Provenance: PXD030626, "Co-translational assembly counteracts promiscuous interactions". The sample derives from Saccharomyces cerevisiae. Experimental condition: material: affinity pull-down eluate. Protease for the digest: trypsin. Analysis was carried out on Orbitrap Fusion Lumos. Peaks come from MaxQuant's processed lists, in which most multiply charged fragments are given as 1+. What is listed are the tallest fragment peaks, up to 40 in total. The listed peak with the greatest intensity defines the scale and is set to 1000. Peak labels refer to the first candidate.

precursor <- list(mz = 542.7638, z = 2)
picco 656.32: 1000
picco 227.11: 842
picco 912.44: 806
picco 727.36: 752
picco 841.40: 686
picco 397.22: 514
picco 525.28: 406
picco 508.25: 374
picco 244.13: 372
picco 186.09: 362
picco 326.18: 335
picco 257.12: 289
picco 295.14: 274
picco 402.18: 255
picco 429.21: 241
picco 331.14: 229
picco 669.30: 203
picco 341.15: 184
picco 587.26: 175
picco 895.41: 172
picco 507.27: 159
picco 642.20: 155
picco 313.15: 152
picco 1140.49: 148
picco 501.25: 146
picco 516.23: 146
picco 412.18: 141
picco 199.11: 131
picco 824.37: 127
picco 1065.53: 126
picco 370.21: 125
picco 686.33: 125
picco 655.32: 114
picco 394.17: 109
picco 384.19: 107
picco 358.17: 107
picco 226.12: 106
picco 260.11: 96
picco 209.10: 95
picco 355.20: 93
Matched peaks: 656.32 is y6, 227.11 is y2, 912.44 is y9, 727.36 is y7, 841.40 is y8, 397.22 is y4, 525.28 is y5, 508.25 is y5-NH3, 244.13 is b3, 186.09 is internal AN, 326.18 is y3, 257.12 is internal AAN, 402.18 is internal AMQA, 429.21 is b5, 331.14 is internal AMQ, 341.15 is b4-NH3, 895.41 is y9-NH3, 412.18 is b5-NH3, 824.37 is y8-NH3, 370.21 is internal QAVA, 358.17 is b4, 226.12 is b3-H2O, 260.11 is internal MQ, 209.10 is y2-H2O
Candidate sequences:
#1 TAANAMQAVAH - 0.99
Mods: none
Elemental formula: C44H73N15O15S
Monoisotopic mass: 1083.5131 Da
Error: -0.1 ppm
Intensity explained: 78%
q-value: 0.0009
Source protein: Elongation factor 3A (YEF3, P16521)
Protein positions: 63-73
Observed mass: 1083.513 Da
Specificity: one end was not made by the enzyme